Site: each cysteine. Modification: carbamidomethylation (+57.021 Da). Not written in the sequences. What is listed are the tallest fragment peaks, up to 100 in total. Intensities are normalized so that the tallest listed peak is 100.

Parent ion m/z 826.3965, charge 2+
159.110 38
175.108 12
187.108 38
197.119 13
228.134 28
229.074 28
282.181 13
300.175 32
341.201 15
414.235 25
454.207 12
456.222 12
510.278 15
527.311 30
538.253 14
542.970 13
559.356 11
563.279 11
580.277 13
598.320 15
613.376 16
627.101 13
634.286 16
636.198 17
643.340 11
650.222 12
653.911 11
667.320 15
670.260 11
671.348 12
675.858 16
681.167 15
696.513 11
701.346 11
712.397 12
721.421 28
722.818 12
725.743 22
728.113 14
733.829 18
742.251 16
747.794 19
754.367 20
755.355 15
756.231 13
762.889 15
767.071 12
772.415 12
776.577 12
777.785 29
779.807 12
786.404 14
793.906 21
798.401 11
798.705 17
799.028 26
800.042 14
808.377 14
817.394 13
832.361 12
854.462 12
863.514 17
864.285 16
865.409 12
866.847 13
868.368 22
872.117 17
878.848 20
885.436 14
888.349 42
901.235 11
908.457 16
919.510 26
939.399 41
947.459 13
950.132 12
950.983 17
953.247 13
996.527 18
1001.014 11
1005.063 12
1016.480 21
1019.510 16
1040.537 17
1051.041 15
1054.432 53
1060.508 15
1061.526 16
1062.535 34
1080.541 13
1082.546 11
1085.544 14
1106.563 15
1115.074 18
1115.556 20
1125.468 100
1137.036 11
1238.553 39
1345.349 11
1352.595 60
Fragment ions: 538.25 y4, 868.37 y7 +NSE, 939.40 y8 +A, 1054.43 y9 +D, 1125.47 y10 +A, 1238.55 y11 +L, 1352.60 y12 +N, 187.11 b2 +SV, 414.24 b4 +LN, 282.18 b3-H2O, 159.11 a2, 817.39 parent-H2O 2+
Best candidate: SVLNLADANSEEFDK [99%]
Calculated mass: 1650.7737 Da | Error: +2.9 ppm | Explained intensity: 24% | Source protein: CTP synthase (TGME49_299210, A0A125YT78) | Residues: 487-501 | Protein's organism: Toxoplasma gondii | Measured neutral mass: 1650.778 Da | Residues whose order the peaks leave open: S1-V2, N9-E11, E12-K15

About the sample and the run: Sample from Toxoplasma gondii ME49. Sample conditions: extract: streptavidin enrichment of biotinylated proteins, in-gel tryptic digest. Proteolysis: trypsin.